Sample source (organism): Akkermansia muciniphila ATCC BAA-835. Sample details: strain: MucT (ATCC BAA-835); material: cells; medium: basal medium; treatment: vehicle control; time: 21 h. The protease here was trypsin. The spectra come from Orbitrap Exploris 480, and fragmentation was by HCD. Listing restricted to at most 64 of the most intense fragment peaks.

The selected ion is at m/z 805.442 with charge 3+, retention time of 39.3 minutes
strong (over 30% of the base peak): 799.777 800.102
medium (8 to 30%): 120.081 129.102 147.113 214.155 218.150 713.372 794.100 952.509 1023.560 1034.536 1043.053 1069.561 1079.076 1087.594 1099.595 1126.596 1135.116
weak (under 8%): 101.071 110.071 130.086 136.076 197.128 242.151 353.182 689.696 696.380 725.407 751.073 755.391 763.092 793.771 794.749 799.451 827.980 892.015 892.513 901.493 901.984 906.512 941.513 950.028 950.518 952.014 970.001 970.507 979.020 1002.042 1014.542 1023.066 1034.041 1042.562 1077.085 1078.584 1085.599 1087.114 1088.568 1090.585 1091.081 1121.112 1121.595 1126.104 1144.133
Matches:
* QIQFDETARQALLRGVEQIAK, 0.90
Monoisotopic mass: 2413.3078 Da
Cleavages seen: 6 of 20
From protein: Chaperonin GroEL (groEL, B2UKV8)
Organism: Akkermansia muciniphila
Precursor neutral mass: 2413.304 Da
Stretches of unproven order: Q1-I2, F4-D5, E6-Q18
Identified fragments:
147.113 → y1 +K
218.150 → y2 +A
892.015 → y16^2
1023.066 → y18^2 +FD
242.151 → b2 +QI
1042.562 → b18^2
129.102 → y1-H2O
130.086 → y1-NH3
1014.542 → y18-NH3^2
1078.584 → y19-NH3^2
1135.116 → y20-NH3^2
353.182 → b3-NH3
970.001 → b17-NH3^2
1034.041 → b18-NH3^2
1090.585 → b19-NH3^2
1126.104 → b20-NH3^2
101.071 → a1
214.155 → a2
799.451 → precursor-H2O^3
799.777 → precursor-NH3^3
120.081 → imm(F)
970.507 → b17-NH3^2 13C
1079.076 → y19-NH3^2 13C
1091.081 → b19-NH3^2 13C
1126.596 → b20-NH3^2 13C